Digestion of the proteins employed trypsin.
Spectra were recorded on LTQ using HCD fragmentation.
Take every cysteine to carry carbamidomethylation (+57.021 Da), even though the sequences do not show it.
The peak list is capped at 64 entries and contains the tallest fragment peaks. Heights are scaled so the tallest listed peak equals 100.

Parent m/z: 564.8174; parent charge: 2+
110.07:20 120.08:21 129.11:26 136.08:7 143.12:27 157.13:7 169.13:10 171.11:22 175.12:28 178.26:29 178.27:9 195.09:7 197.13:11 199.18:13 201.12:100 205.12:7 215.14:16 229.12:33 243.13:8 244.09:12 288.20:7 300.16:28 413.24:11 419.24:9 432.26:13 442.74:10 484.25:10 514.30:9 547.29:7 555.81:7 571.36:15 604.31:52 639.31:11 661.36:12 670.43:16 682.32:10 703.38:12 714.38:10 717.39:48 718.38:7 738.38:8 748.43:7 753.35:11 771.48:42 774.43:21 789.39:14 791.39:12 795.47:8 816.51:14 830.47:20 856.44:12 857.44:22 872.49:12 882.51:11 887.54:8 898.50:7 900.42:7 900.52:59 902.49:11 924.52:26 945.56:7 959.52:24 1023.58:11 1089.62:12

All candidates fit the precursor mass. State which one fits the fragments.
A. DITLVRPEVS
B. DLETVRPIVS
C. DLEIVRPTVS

B = DLETVRPIVS. Matching b and y ions: 6 for A, 9 for B and 6 for C.

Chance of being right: 0.99
Fragment assignments:
ion	m/z
a2	201.12
y2	205.12
b2	229.12
precursor-H2O++	555.81
y5	571.36
y6	670.43
b6	714.38
y7	771.48
y8-H2O	882.51
y8	900.52
b8	924.52
b9	1023.58